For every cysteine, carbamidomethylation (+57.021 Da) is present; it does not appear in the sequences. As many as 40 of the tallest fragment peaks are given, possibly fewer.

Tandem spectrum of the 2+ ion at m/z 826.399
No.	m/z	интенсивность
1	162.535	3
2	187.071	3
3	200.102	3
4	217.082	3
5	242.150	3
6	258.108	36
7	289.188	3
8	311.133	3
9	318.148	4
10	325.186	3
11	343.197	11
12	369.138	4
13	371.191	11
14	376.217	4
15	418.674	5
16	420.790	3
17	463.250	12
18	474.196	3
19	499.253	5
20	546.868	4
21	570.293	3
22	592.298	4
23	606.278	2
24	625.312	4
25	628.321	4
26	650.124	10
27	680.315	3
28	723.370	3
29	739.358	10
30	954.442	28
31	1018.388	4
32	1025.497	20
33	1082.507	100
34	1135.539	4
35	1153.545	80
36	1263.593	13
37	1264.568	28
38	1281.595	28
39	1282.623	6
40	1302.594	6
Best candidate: ADALQAGASQFESSAAK [99%]
Modified residues: none | Monoisotopic mass: 1650.7849 Da | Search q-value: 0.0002 | Precursor neutral mass: 1650.783 Da | Order taken from the database: A1-D2, S9-Q10, A15-K17
Fragment ions:
ion	m/z
b2+	187.071
internal-QA	200.102
internal-ES	217.082
internal-LQ	242.150
b3+	258.108
y3+	289.188
a4+	343.197
b4+	371.191
y4+	376.217
y5+	463.250
b5+	499.253
b6+	570.293
y6+	592.298
y7+	739.358
y9+	954.442
y10+	1025.497
y11+	1082.507
y12-H2O+	1135.539
y12+	1153.545
y13-H2O+	1263.593
y13-NH3+	1264.568
y13+	1281.595

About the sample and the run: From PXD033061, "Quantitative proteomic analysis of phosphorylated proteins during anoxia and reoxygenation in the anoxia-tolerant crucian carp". This one is from Carassius carassius. Brain tissue lysed, acetone-precipitated, reduced, alkylated and trypsin-digested; phosphopeptides enriched on TiO2; nano-LC C18 50 cm, 180 min gradient; Q Exactive data-dependent top-10 HCD, label-free quantitation. Sample details: material: brain; extract: phosphopeptides (TiO2 enrichment). Digestion enzyme: trypsin. What were the spectra measured on? Q Exactive.